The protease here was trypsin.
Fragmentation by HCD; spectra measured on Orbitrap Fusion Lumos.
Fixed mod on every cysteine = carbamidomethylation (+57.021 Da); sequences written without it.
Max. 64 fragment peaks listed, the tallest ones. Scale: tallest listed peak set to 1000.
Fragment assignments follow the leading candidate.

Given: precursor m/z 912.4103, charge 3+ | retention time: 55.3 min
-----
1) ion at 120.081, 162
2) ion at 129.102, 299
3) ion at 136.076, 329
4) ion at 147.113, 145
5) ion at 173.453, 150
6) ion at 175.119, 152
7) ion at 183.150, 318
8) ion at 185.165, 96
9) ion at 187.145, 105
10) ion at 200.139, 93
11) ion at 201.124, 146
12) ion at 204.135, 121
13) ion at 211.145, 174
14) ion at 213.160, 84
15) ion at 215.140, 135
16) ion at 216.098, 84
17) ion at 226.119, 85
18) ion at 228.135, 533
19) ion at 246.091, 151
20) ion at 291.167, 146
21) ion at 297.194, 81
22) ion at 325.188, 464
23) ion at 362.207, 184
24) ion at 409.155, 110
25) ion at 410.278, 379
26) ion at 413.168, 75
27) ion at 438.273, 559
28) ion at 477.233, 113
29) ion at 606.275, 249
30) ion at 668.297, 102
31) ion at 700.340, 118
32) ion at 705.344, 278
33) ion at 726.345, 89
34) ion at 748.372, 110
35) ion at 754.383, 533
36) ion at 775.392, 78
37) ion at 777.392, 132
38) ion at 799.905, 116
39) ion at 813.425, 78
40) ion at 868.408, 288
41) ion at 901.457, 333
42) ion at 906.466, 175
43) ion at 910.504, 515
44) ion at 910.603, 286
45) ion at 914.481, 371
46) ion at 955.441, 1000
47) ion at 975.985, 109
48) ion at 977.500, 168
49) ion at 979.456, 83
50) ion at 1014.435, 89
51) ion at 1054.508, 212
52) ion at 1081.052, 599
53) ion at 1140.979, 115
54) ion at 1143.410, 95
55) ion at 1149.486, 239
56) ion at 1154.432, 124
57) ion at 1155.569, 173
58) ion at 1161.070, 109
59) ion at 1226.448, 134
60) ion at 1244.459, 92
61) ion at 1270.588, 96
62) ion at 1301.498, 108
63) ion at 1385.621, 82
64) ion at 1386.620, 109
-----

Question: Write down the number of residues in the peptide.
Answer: The peptide has 25 residues.

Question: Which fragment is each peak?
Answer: y1 147.113, y2 204.135, y3 291.167, y4 362.207, y5 477.233, y6 606.275, y7 705.344, y8 868.408, y9 955.441, y10 1054.508, y12 1270.588, y13 1385.621, y21^2 1149.486, b2 228.135, b3 325.188, b4 438.273, y1-18 129.102, y21-17^2 1140.979, a2 200.139, a3 297.194, a4 410.278, int PI-28 183.150, int TV 201.124, int PI 211.145, int ASG 216.098, int PAED 413.168, immonium Y 136.076, y13 13C 1386.620

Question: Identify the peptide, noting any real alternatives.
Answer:
1. LNPIPAEDEQNEDDTVSYVEDASGK 99%

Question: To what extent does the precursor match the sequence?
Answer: Compared with the calculated m/z (912.4104), the error amounts to -0.1 ppm.

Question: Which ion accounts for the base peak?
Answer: The peak at m/z 955.441 is assigned to y9, which represents the last 9 residues (SYVEDASGK), charge 1+.

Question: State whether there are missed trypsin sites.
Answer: Zero.